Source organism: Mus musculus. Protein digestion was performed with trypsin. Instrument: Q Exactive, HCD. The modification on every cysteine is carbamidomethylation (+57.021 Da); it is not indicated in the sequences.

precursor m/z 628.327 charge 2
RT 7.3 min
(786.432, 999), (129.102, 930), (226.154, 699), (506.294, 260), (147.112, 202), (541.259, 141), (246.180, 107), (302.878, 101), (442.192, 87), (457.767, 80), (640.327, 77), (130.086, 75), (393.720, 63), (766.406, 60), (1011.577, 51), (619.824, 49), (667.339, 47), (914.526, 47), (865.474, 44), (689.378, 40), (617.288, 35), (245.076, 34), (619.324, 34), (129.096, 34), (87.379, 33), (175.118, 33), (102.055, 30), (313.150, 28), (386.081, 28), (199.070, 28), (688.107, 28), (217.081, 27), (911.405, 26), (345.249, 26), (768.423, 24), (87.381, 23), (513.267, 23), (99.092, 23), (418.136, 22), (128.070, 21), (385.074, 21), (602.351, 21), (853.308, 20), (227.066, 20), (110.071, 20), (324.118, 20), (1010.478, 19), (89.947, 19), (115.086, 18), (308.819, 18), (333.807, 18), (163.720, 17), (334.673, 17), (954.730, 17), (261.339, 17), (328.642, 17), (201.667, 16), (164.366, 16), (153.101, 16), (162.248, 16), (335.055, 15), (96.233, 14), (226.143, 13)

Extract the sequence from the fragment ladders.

The precursor m/z of 628.327 at charge 2+ translates to a neutral mass of 1254.639 Da.

y ladder, read from the C-terminal end, beginning with water plus a proton (19.018):
y1 147.112: +128.094 = K
y2 246.180: +99.068 = V
y3 345.249: +99.069 = V
y5 602.351: +257.102 = a gap consistent with A + W, or C(+57.02) + P, or E + Q
y6 689.378: +87.027 = S
y7 786.432: +97.054 = P
y8 914.526: +128.094 = K
y9 1011.577: +97.051 = P
The whole peptide (MH+) lies 244.07 above the last y ion, matching a gap consistent with D + E, or M(+15.99) + P

Starting from a proton (1.007), the b series reads from the N-terminus:
b2 245.076: +244.069 = a gap consistent with D + E, or M(+15.99) + P
b ion 911.405: +666.329 = an open gap
b ion 1010.478: +99.073 = V
From: last b ion; to: whole peptide (MH+ - H2O); difference: 227.16 = a gap consistent with A + R, or K + V

These steps get as far as [gap 244.069]PKPS[gap 257.102]VVK, leaving the gaps open.

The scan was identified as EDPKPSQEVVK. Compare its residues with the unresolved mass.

244.069: ED, 244.070 by calculation
257.102: QE, 257.101 by calculation
The whole peptide comes to 1254.646 Da, against 1254.639 measured.

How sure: 99%
What each peak is:
786.432,y7
129.102,y1-H2O
226.154,internal-PK
506.294,y9^2+
147.112,y1
541.259,internal-PSQEV
246.180,y2
442.192,internal-PSQE
457.767,y8^2+
640.327,internal-PSQEVV
130.086,y1-NH3
393.720,y7^2+
1011.577,y9
619.824,precursor-H2O^2+ isotope
667.339,internal-PKPSQE
914.526,y8
689.378,y6
245.076,b2
619.324,precursor-H2O^2+
102.055,a1
313.150,internal-PSQ
217.081,a2
911.405,b8
345.249,y3
768.423,y7-H2O
602.351,y5
227.066,b2-H2O
324.118,b3-H2O
1010.478,b9